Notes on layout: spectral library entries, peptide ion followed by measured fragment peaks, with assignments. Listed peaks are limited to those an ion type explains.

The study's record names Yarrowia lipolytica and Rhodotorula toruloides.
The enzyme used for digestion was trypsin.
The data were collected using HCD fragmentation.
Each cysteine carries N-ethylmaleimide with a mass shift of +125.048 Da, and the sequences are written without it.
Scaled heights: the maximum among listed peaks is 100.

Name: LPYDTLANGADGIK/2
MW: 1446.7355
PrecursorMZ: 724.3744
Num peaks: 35
129.10 3 y(1)-H2O
130.09 3 y(1)-NH3
136.07 8 immonium Y
147.11 10 y(1)
183.15 17 a(2)
211.14 15 b(2)
233.13 14 internal PY-CO
261.12 8 internal PY
317.22 13 y(3)
374.21 5 b(3)
376.15 17 internal PYD
432.24 5 y(4)
477.20 6 internal PYDT
489.23 12 b(4)
503.28 3 y(5)
560.30 9 y(6)
562.29 4 a(5)
572.27 7 b(5)-H2O
590.28 6 b(5)
658.82 10 y(13)-H2O++
667.83 100 y(13)++
674.34 20 y(7)
703.37 5 b(6)
715.37 18 precursor-H2O++
745.38 43 y(8)
774.40 4 b(7)
858.47 23 y(9)
959.51 28 y(10)
1074.54 46 y(11)
1131.54 5 b(11)
1170.54 3 b(12)-H2O
1171.53 4 b(12)-NH3
1188.54 4 b(12)
1237.61 50 y(12)
1334.66 12 y(13)
Assignment confidence: 99%

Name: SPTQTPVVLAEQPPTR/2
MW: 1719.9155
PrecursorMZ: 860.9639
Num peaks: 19
157.10 6 a(2)
185.09 5 b(2)
230.11 6 internal TQ
286.14 3 b(3)
331.16 3 internal TQT
396.19 6 b(4)-H2O
414.20 8 b(4)
453.24 4 y(4)-NH3
470.27 12 y(4)
497.23 7 b(5)-H2O
515.24 18 b(5)
598.33 6 y(5)
798.41 10 y(7)
851.95 8 precursor-H2O++
911.49 17 y(8)
1010.56 11 y(9)
1206.68 100 y(11)
1307.73 27 y(12)
1435.79 5 y(13)
Assignment confidence: 99%

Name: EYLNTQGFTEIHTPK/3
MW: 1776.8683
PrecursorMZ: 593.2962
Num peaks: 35
120.08 18 immonium F
129.10 8 y(1)-H2O
136.07 31 immonium Y
188.10 9 internal NT-CO
216.10 18 internal NT
228.13 26 internal LN
230.11 18 internal TQ
244.16 48 y(2)
265.12 95 a(2)
275.10 18 b(2)-H2O
293.11 31 b(2)
329.18 10 internal LNT
345.21 35 y(3)
388.19 17 b(3)-H2O
464.26 19 y(4)-H2O
482.27 19 y(4)
506.27 12 y(9)-H2O++
515.27 37 y(9)++
570.30 29 y(10)-H2O++
570.79 39 y(10)-NH3++
579.30 25 y(10)++
595.35 19 y(5)
620.82 34 y(11)-H2O++
629.82 78 y(11)++
677.84 42 y(12)-H2O++
678.34 100 y(12)-NH3++
686.85 81 y(12)++
724.40 25 y(6)
734.38 18 y(13)-H2O++
734.88 24 y(13)-NH3++
743.39 54 y(13)++
825.44 58 y(7)
972.51 19 y(8)
1011.53 14 y(9)-H2O
1029.53 99 y(9)
Assignment confidence: 99%

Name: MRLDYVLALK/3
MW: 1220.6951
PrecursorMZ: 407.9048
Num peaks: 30
129.10 11 y(1)-H2O
129.11 2 immonium R
130.09 10 y(1)-NH3
136.07 26 immonium Y
147.11 24 y(1)
157.13 8 internal LA-CO
185.13 12 internal LA
185.16 3 internal VL-CO
213.16 3 internal VL
222.66 5 y(4)++
242.18 5 y(2)-H2O
258.63 4 b(4)++
260.20 27 y(2)
271.12 6 b(2)-NH3
284.20 4 internal VLA
288.15 4 b(2)
298.21 2 internal LAL
331.23 33 y(3)
385.22 3 internal RLD
444.32 69 y(4)
499.23 2 b(4)-NH3
516.26 83 b(4)
543.38 13 y(5)
545.83 3 y(9)++
651.33 10 a(5)
679.32 100 b(5)
706.44 2 y(6)
750.39 7 a(6)
760.39 2 b(6)-H2O
778.39 23 b(6)
Assignment confidence: 99%

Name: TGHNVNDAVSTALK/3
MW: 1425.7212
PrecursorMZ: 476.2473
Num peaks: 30
110.07 11 immonium H
129.10 18 y(1)-H2O
130.09 10 y(1)-NH3
147.11 17 y(1)
242.11 18 internal STA-H2O
260.12 8 internal STA
260.20 19 y(2)
296.13 6 b(3)
312.15 6 b(6)++
331.23 6 y(3)
359.19 6 internal AVST
360.66 8 b(7)-H2O++
361.15 14 b(7)-NH3++
369.66 35 b(7)++
373.21 6 internal STAL
396.17 4 b(8)-H2O++
396.66 7 b(8)-NH3++
410.18 13 b(4)
432.28 10 y(4)
470.57 12 precursor-NH3+++
509.25 16 b(5)
519.31 100 y(5)
618.38 68 y(6)
623.29 11 b(6)
689.42 9 y(7)
721.29 5 b(7)-NH3
738.32 34 b(7)
792.33 17 b(8)-NH3
804.44 8 y(8)
809.35 42 b(8)
Assignment confidence: 99%